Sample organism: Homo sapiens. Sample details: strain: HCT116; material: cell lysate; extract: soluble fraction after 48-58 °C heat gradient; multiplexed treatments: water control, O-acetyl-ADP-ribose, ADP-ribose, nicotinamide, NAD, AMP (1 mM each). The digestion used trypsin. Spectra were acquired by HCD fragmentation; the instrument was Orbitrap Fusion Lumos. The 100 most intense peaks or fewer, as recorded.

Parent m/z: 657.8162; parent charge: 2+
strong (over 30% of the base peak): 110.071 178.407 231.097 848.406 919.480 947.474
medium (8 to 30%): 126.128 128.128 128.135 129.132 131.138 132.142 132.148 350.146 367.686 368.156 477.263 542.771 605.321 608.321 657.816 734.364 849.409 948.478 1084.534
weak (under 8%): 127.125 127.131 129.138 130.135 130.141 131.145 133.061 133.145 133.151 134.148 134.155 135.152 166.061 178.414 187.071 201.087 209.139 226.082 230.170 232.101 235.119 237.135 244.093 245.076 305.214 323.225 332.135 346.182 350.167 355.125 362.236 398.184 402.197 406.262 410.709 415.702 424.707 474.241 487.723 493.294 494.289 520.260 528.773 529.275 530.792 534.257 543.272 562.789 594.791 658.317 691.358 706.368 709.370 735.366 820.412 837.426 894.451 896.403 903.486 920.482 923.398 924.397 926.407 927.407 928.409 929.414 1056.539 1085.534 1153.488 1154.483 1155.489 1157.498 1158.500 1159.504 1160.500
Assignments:
* 231.097 = y2+ +PD
* 368.156 = y3+ +H
* 362.236 = b1+ +(+304.21)-G
* 477.263 = b2+ +D
* 605.321 = b3+ +Q
* 734.364 = b4+ +E
* 848.406 = b5+ +N
* 947.474 = b6+ +V
* 1084.534 = b7+ +H
* 542.771 = b7++
* 350.146 = y3-H2O+
* 534.257 = b7-NH3++
* 706.368 = a4+
* 820.412 = a5+
* 919.480 = a6+
* 1056.539 = a7+
* 657.816 = precursor++
* 209.139 = int VH-CO
* 235.119 = int HP
* 237.135 = int VH
* 244.093 = int DQ
* 110.071 = immonium H
* 305.214 = whole tag
* 126.128 = reporter
* 127.125 = reporter
* 127.131 = reporter
* 128.128 = reporter
* 128.135 = reporter
* 129.132 = reporter
* 129.138 = reporter
* 130.135 = reporter
* 130.141 = reporter
* 131.138 = reporter
* 131.145 = reporter
* 132.142 = reporter
* 132.148 = reporter
* 133.145 = reporter
* 133.151 = reporter
* 134.148 = reporter
* 134.155 = reporter
* 135.152 = reporter
* 232.101 = y2+ isotope
* 543.272 = b7++ isotope
* 658.317 = precursor++ isotope
* 735.366 = b4+ isotope
* 849.409 = b5+ isotope
* 920.482 = a6+ isotope
* 948.478 = b6+ isotope
* 1085.534 = b7+ isotope
Proposed peptides: {"(+304.21)-GDQENVHPD": "99%"}
Modifications: a TMTpro tag on the N-terminus | Error: +0.5 ppm | Share of listed intensity explained: 75% | From protein: Importin subunit beta-1 (KPNB1, Q14974) | Organism: Homo sapiens | Measured neutral mass: 1313.618 Da | Peptide ends: one end was not made by the enzyme | Order not shown by the fragments: P8-D9